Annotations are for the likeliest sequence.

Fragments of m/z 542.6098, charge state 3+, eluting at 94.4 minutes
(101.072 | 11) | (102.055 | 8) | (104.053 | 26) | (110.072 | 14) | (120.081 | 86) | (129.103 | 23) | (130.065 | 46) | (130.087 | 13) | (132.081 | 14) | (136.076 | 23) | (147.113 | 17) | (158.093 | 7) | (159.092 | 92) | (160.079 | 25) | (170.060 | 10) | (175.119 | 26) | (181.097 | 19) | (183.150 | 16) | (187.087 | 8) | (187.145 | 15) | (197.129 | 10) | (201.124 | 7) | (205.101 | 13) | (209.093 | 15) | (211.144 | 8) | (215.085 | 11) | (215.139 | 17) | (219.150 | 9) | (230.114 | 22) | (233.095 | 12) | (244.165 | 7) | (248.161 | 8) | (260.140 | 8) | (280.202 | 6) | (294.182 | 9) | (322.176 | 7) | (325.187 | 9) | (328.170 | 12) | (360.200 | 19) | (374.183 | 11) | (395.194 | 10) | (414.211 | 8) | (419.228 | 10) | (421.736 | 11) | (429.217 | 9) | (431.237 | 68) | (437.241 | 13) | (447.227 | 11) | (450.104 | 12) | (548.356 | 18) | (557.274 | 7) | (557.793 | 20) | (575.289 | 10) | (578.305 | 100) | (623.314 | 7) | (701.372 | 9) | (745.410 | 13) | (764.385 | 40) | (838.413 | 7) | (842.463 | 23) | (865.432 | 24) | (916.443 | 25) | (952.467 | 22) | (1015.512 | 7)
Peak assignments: 175.119 (y1 +R); 360.200 (y3 +NA); 431.237 (y4 +A); 578.305 (y5 +F); 764.385 (y6 +W); 865.432 (y7 +T); 952.467 (y8 +S); 233.095 (b2 +MT); 447.227 (b4 +LT); 575.289 (b5 +Q); 158.093 (y1-NH3); 414.211 (y4-NH3); 374.183 (y6-NH3^2); 215.085 (b2-H2O); 328.170 (b3-H2O); 429.217 (b4-H2O); 557.274 (b5-H2O); 205.101 (a2); 187.145 (TL-CO internal); 197.129 (TL-H2O internal); 215.139 (TL internal); 230.114 (TQ internal); 101.072 (Imm-Q); 104.053 (Imm-M); 120.081 (Imm-F); 159.092 (Imm-W)
Likeliest peptide: MTLTQVSTWFANAR
Reliability: near certain, 99%
Precursor mass error: +2.7 ppm; Cleavages seen: 10 of 13; Observed mass: 1624.808 Da

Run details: The sample was sourced from Homo sapiens. Conditions of this sample: material: kidney tissue; method: LC-MS/MS, Q Exactive HF. Digestion protease: trypsin. The data were collected using HCD fragmentation.